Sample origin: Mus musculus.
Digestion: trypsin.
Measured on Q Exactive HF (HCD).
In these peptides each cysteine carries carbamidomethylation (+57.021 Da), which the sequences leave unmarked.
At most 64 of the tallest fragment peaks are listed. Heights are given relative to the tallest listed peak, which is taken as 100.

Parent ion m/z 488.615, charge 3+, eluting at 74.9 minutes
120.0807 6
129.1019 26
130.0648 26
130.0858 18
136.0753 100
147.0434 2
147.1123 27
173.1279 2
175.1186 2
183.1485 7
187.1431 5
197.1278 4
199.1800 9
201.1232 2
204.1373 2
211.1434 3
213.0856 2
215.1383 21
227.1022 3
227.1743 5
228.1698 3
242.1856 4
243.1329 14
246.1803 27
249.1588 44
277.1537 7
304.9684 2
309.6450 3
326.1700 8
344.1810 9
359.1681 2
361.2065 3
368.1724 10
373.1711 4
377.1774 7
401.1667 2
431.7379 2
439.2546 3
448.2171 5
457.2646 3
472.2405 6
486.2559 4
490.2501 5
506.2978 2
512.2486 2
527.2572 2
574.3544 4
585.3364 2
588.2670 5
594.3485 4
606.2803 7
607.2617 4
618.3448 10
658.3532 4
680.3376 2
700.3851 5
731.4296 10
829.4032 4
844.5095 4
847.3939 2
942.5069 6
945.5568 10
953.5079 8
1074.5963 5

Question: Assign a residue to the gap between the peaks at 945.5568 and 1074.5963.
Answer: The gap comes to 129.0395. The residue that fits is glutamate (E), residue mass 129.0426.

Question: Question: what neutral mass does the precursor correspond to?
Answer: Taking the proton mass 1.00728 off the m/z and then multiplying by 3 gives 1462.823 Da.

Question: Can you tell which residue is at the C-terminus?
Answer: K, that is, lysine.

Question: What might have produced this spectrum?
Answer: YILETLLKEDVK, probability 99%

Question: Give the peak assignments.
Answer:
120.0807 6 ?
129.1019 26 y1-H2O
130.0648 26 ?
130.0858 18 y1-NH3
136.0753 100 Imm-Y
147.0434 2 ?
147.1123 27 y1
173.1279 2 ?
175.1186 2 ?
183.1485 7 ?
187.1431 5 internal TL-CO
197.1278 4 internal TL-H2O
199.1800 9 internal IL-CO
201.1232 2 ?
204.1373 2 ?
211.1434 3 ?
213.0856 2 ?
215.1383 21 internal TL
227.1022 3 ?
227.1743 5 internal IL
228.1698 3 y2-H2O
242.1856 4 internal LK
243.1329 14 internal LE
246.1803 27 y2
249.1588 44 a2
277.1537 7 b2
304.9684 2 ?
309.6450 3 ?
326.1700 8 ?
344.1810 9 y3-NH3
359.1681 2 ?
361.2065 3 y3
368.1724 10 ?
373.1711 4 internal KED
377.1774 7 ?
401.1667 2 ?
431.7379 2 ?
439.2546 3 ?
448.2171 5 ?
457.2646 3 internal ILET
472.2405 6 y4-H2O
486.2559 4 internal LKED
490.2501 5 y4
506.2978 2 ?
512.2486 2 ?
527.2572 2 ?
574.3544 4 ?
585.3364 2 y10-H2O 2+
588.2670 5 ?
594.3485 4 y10 2+
606.2803 7 ?
607.2617 4 ?
618.3448 10 y5
658.3532 4 ?
680.3376 2 ?
700.3851 5 ?
731.4296 10 y6
829.4032 4 ?
844.5095 4 y7
847.3939 2 ?
942.5069 6 ?
945.5568 10 y8
953.5079 8 ?
1074.5963 5 y9

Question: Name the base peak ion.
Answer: Assignment for m/z 136.0753: Imm-Y, i.e. the immonium ion of tyrosine.

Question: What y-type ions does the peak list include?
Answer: y1, y2, y3, y4, y5, y6, y7, y8, y9 and y10.